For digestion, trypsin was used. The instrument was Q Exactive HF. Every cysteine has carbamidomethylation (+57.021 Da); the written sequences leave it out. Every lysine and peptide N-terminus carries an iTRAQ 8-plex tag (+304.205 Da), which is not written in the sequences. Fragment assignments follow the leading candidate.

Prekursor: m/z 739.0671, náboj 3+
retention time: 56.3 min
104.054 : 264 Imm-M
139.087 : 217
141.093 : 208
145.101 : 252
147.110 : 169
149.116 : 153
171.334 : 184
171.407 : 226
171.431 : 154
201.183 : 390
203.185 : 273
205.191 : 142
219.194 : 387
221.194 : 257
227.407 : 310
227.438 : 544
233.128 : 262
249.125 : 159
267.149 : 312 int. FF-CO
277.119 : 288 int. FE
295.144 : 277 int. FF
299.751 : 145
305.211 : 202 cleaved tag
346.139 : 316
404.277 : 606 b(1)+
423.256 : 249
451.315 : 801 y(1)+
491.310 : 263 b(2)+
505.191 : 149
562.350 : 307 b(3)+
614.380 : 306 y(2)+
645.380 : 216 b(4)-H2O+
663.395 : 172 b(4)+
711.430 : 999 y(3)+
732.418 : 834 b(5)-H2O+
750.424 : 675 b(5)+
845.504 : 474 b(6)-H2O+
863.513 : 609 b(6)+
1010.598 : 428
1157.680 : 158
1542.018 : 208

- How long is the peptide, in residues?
  Residues: 14.

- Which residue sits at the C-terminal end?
  That is lysine (K).

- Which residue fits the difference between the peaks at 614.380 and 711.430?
  The difference is 97.050, which corresponds to proline (P), residue mass 97.053.

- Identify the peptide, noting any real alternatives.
  VSATSIFFESMPYK
Confidence: confident
Lower-ranked matches: nothing close